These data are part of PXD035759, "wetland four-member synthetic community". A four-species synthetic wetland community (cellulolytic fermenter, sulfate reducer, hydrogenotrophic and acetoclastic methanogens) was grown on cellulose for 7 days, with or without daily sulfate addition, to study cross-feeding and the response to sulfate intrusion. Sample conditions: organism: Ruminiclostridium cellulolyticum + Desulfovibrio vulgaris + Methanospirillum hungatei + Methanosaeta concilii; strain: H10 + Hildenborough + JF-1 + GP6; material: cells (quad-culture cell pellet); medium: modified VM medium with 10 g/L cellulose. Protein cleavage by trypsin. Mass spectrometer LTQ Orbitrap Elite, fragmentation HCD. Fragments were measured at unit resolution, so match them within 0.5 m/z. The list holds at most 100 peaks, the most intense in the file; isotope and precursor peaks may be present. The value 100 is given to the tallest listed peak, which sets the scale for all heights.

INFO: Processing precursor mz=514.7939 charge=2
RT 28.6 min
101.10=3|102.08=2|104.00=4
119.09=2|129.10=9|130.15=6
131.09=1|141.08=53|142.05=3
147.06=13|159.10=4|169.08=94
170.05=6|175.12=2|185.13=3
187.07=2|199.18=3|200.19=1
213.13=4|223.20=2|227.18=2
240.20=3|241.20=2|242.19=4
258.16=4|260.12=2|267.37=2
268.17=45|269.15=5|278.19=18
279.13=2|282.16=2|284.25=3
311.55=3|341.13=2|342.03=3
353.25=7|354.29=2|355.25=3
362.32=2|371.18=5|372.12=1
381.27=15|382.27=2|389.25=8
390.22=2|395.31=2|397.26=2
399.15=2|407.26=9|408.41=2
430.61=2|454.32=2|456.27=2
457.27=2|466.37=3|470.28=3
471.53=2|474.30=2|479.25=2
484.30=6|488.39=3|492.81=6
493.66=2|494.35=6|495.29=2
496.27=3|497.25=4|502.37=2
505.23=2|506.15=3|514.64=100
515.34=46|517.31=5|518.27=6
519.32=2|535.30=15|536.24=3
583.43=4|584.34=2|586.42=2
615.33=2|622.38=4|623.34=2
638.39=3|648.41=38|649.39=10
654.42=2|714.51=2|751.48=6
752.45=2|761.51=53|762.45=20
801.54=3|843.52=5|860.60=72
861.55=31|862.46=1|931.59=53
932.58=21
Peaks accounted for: [(104.00, "immonium M"), (129.10, "y_1-18"), (141.08, "a_2"), (147.06, "y_1"), (169.08, "b_2"), (240.20, "a_3"), (268.17, "b_3"), (278.19, "y_2"), (353.25, "a_4"), (381.27, "b_4"), (382.27, "b_4 isotope"), (389.25, "y_3-18"), (407.26, "y_3"), (408.41, "y_3 isotope"), (494.35, "b_5"), (495.29, "b_5 isotope"), (517.31, "y_4-18"), (518.27, "y_4-17"), (519.32, "y_4-17 isotope"), (535.30, "y_4"), (536.24, "y_4 isotope"), (622.38, "b_6"), (623.34, "b_6 isotope"), (648.41, "y_5"), (649.39, "y_5 isotope"), (751.48, "b_7"), (752.45, "b_7 isotope"), (761.51, "y_6"), (762.45, "y_6 isotope"), (843.52, "y_7-17"), (860.60, "y_7"), (861.55, "y_7 isotope"), (931.59, "y_8"), (932.58, "y_8 isotope")]
Matches:
* PAVLLQEMK (99%)
Modifications: none | Chemical formula: C46H81N11O13S | Monoisotopic mass: 1027.5736 Da | Precursor mass error: -0.3 ppm | Bonds covered: 8 of 8 | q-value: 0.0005 | Organism: Ruminiclostridium cellulolyticum | Termini: one end was not made by the enzyme | Residues whose order the peaks leave open: none